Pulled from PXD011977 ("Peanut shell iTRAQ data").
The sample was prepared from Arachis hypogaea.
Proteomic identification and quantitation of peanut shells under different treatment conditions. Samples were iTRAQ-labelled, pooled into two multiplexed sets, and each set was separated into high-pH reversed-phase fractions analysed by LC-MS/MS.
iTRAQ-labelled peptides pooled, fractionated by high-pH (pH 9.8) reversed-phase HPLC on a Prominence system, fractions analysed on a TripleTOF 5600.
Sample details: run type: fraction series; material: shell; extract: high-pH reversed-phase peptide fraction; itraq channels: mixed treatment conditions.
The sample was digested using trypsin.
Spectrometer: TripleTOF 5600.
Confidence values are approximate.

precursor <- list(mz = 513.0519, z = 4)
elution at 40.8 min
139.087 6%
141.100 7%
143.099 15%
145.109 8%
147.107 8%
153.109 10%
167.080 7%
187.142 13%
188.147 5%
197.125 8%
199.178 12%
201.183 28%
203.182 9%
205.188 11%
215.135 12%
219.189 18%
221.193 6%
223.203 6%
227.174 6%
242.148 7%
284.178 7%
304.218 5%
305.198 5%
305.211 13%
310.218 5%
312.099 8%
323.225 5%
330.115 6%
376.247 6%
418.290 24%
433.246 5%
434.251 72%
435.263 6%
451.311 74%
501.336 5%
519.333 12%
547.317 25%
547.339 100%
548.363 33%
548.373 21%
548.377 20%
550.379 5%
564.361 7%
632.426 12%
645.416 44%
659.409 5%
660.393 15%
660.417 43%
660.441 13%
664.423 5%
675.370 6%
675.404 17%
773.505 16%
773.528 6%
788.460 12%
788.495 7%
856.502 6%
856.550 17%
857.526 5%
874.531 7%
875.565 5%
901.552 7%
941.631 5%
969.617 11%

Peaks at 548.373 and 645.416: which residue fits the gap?
The gap amounts to 97.043; the matching residue is proline (P) at residue mass 97.053.

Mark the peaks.
451.311 y1
548.373 y2
645.416 y3
323.225 y3++
434.251 b1
547.339 b2
660.417 b3
773.505 b4
874.531 b5
856.550 b5-H2O
969.617 b6-H2O
519.333 a2
632.426 a3
187.142 LT-CO internal
197.125 LT-H2O internal
199.178 LL-CO internal
215.135 LT internal
227.174 LL internal
242.148 LQ internal
305.211 tag ion

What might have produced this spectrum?
1. (itraq8)-ELLLTLQMSAPPK(itraq8), 99%

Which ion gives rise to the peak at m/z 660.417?
The peak at m/z 660.417 is the ion b3, which here means the first 3 residues (ELL), charge 1+.

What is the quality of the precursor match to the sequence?
Compared with the calculated m/z (513.0614), the error amounts to -18.5 ppm.